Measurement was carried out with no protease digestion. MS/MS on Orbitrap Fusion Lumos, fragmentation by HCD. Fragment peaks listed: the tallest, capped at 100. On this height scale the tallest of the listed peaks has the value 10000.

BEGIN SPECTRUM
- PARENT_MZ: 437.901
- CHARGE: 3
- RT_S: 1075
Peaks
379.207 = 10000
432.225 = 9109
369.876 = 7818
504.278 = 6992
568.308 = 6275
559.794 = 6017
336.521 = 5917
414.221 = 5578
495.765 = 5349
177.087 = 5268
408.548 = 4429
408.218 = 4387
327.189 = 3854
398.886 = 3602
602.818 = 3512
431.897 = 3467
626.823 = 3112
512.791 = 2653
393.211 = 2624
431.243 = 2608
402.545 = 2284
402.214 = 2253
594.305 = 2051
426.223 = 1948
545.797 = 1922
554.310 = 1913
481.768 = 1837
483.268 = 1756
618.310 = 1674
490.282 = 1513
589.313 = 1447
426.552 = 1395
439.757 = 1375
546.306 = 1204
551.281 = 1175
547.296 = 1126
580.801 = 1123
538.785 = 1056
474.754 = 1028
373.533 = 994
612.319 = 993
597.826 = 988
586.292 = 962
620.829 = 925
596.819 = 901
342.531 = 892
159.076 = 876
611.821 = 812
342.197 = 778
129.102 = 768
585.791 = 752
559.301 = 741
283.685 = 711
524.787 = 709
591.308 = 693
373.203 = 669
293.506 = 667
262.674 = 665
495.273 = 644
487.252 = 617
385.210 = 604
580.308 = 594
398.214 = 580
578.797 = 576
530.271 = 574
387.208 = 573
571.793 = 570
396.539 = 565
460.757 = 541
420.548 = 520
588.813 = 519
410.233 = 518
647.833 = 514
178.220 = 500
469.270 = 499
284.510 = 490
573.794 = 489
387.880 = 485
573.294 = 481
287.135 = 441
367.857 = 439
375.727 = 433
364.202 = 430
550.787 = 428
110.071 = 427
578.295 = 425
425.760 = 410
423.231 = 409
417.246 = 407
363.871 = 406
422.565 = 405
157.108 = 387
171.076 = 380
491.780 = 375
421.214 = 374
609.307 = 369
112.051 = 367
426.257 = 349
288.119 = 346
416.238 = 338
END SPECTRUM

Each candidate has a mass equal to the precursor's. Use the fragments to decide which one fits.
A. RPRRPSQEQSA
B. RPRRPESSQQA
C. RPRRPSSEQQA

Candidate A: RPRRPSQEQSA. b and y ions matched: 8 for A, 3 for B and 4 for C.

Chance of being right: 0.99
Peak assignments: y2-H2O 159.076 | y2 177.087 | b4++ 283.685 | y3-H2O 287.135 | y3-NH3 288.119 | b6++ 375.727 | b7-NH3++ 431.243 | parent-H2O+++ 431.897 | parent-NH3+++ 432.225 | b7++ 439.757 | b8-H2O++ 495.273 | b8-NH3++ 495.765 | b8++ 504.278 | b9-H2O++ 559.301 | b9-NH3++ 559.794 | b9++ 568.308 | y10++ 578.295 | y10++ iso1 578.797 | b10-H2O++ 602.818 | b10++ 611.821 | b10++ iso1 612.319